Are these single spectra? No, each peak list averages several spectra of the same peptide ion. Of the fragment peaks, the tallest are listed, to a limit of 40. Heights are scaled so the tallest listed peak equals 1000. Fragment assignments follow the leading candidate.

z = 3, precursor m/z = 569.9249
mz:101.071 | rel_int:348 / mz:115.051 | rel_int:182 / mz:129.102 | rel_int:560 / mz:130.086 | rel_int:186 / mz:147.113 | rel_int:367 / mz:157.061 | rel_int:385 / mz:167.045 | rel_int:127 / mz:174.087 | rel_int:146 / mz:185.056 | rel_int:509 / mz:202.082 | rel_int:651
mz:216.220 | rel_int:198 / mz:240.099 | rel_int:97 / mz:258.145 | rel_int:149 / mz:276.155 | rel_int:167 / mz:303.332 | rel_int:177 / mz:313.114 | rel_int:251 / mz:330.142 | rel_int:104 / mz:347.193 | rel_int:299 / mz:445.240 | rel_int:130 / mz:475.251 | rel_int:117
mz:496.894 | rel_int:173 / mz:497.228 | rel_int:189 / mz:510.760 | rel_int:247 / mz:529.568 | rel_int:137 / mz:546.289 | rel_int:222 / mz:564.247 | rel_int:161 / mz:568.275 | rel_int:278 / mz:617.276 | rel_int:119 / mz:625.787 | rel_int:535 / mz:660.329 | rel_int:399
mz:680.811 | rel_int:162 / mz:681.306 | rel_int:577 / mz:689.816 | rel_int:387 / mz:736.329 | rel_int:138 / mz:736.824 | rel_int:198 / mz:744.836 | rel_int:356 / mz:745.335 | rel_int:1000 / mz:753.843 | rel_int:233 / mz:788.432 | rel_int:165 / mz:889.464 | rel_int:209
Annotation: 147.113 y1 | 276.155 y2 | 347.193 y3 | 475.251 y4 | 546.289 y5 | 660.329 y6 | 788.432 y7 | 445.240 y8^2 | 510.760 y9^2 | 568.275 y10^2 | 625.787 y11^2 | 689.816 y12^2 | 753.843 y13^2 | 202.082 b2 | 330.142 b3 | 129.102 y1-H2O | 130.086 y1-NH3 | 258.145 y2-H2O | 680.811 y12-H2O^2 | 744.836 y13-H2O^2 | 745.335 y13-NH3^2 | 185.056 b2-NH3 | 313.114 b3-NH3 | 174.087 a2 | 564.247 precursor-NH3^3 | 101.071 imm(Q)
Best match: SNQQDDMTKNAQAEK
Chance of being right: 99%
Other contenders: none found
Modified residues: none | Explained intensity: 74% | Taxon: Escherichia coli

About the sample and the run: Sample source (organism): Escherichia coli. Ions fragmented via HCD.